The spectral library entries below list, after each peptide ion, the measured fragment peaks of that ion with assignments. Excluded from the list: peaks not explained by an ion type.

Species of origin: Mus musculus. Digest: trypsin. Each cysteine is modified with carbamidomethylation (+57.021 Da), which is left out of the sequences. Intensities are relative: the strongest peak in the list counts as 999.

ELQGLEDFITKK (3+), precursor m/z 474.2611
101.071; I=588 <imm Q>
102.055; I=358 <a(1)>
120.081; I=807 <imm F>
129.102; I=999 <y(1)-H2O>
147.113; I=474 <y(1)>
215.139; I=864 <a(2)>
225.124; I=439 <b(2)-H2O>
275.208; I=300 <y(2)>
353.181; I=339 <b(3)-H2O>
376.257; I=599 <y(3)>
410.203; I=201 <b(4)-H2O>
431.737; I=394 <y(7)-H2O^2>
489.339; I=299 <y(4)>
525.794; I=611 <y(9)^2>
580.817; I=265 <y(10)-H2O^2>
581.312; I=836 <y(10)-NH3^2>
636.410; I=382 <y(5)>
751.435; I=619 <y(6)>
862.469; I=207 <y(7)-H2O>
880.475; I=693 <y(7)>
Confidence in the match: near certain